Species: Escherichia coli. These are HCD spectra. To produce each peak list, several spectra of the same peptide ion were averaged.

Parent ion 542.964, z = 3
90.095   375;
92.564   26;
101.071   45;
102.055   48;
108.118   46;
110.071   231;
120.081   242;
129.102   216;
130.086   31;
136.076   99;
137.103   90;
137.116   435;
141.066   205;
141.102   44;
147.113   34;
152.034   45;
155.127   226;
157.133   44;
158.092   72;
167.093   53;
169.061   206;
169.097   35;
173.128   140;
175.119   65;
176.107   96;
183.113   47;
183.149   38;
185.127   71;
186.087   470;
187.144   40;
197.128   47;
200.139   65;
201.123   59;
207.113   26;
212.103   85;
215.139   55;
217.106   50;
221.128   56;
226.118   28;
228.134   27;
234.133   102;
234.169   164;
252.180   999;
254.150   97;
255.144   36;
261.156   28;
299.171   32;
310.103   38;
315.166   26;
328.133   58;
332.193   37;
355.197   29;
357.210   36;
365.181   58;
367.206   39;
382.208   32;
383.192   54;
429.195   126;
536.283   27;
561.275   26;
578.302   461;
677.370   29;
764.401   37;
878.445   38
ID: ANITVNK(+8)NSVPNDPK(+8) - 0.99
Molecular formula: C56[13C]12H115N17[15N]4O24 | Backbone bonds with an ion: 9 of 14 | Order taken from the database: A1-N2, T4-K7, P11-N12
Fragment assignments: 155.13: y1 | 252.18: y2 | 367.21: y3 | 578.30: y5 | 677.37: y6 | 764.40: y7 | 878.45: y8 | 186.09: b2 | 299.17: b3 | 137.12: y1-H2O | 234.17: y2-H2O | 561.28: y5-NH3 | 169.06: b2-NH3 | 382.21: b4-H2O | 383.19: b4-NH3 | 158.09: a2 | 315.17: int. TVN